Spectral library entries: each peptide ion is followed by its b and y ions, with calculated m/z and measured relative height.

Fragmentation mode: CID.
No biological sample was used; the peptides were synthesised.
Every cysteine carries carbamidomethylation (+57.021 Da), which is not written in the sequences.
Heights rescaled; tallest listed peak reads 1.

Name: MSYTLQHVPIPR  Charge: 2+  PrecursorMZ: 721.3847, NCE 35
<pre>
(219.080 0.01) <b2>
(272.172 0.12) <y2>
(382.143 0.02) <b3>
(385.256 0.02) <y3>
(431.200 0.01) <b7 2+>
(480.293 0.03) <y8 2+>
(480.734 0.03) <b8 2+>
(482.309 1.00) <y4>
(483.191 0.39) <b4>
(529.260 0.01) <b9 2+>
(530.817 0.10) <y9 2+>
(581.377 0.30) <y5>
(596.275 0.03) <b5>
(612.348 0.14) <y10 2+>
(634.329 0.01) <b11 2+>
(655.864 0.10) <y11 2+>
(718.436 0.01) <y6>
(724.333 0.01) <b6>
(846.494 0.25) <y7>
(861.392 0.17) <b7>
(959.578 0.09) <y8>
(960.461 0.68) <b8>
(1057.514 0.02) <b9>
(1060.626 0.05) <y9>
(1170.598 0.12) <b10>
(1223.690 0.01) <y10>
(1267.650 0.02) <b11>
(1310.722 0.01) <y11>
</pre>

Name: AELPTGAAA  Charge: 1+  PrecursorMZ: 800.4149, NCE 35
<pre>
(289.151 0.01) <y4>
(314.171 0.01) <b3>
(390.198 0.01) <y5>
(411.224 0.01) <b4>
(487.251 0.84) <y6>
(512.271 0.03) <b5>
(569.293 0.08) <b6>
(600.335 0.30) <y7>
(640.330 0.73) <b7>
(711.367 1.00) <b8>
(729.378 0.01) <y8>
</pre>

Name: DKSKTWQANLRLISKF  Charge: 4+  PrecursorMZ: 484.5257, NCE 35
<pre>
(166.084 0.09) <b3 2+>
(166.086 0.09) <y1>
(187.439 0.01) <b5 3+>
(191.110 0.01) <y3 2+>
(230.132 0.01) <b4 2+>
(244.129 0.03) <b2>
(247.652 0.01) <y4 2+>
(255.166 0.01) <y6 3+>
(292.152 0.01) <b7 3+>
(292.860 0.01) <y7 3+>
(294.181 0.01) <y2>
(304.194 0.01) <y5 2+>
(315.831 0.01) <b8 3+>
(330.875 0.01) <y8 3+>
(331.161 0.01) <b3>
(353.845 0.01) <b9 3+>
(373.695 0.01) <b6 2+>
(381.213 0.02) <y3>
(382.245 0.02) <y6 2+>
(391.540 0.03) <b10 3+>
(397.240 0.01) <y10 3+>
(437.725 0.01) <b7 2+>
(443.574 0.06) <b11 3+>
(459.256 0.06) <b4>
(459.266 0.06) <y11 3+>
(473.243 0.08) <b8 2+>
(494.297 0.01) <y4>
(495.808 0.03) <y8 2+>
(518.963 0.02) <b13 3+>
(530.265 0.02) <b9 2+>
(535.647 0.04) <y13 3+>
(547.974 0.07) <b14 3+>
(560.304 0.02) <b5>
(564.658 1.00) <y14 3+>
(586.807 0.09) <b10 2+>
(590.672 0.43) <b15 3+>
(595.356 0.16) <y10 2+>
(607.356 0.05) <y15 3+>
(607.381 0.05) <y5>
(664.857 0.02) <b11 2+>
(688.396 0.08) <y11 2+>
(721.399 0.04) <b12 2+>
(738.920 0.17) <y12 2+>
(746.383 0.01) <b6>
(777.941 0.09) <b13 2+>
(821.457 0.12) <b14 2+>
(874.442 0.01) <b7>
(876.567 0.01) <y7>
(945.479 0.01) <b8>
(990.609 0.01) <y8>
(1059.522 0.01) <b9>
(1061.647 0.01) <y9>
(1172.606 0.01) <b10>
(1189.705 0.01) <y10>
</pre>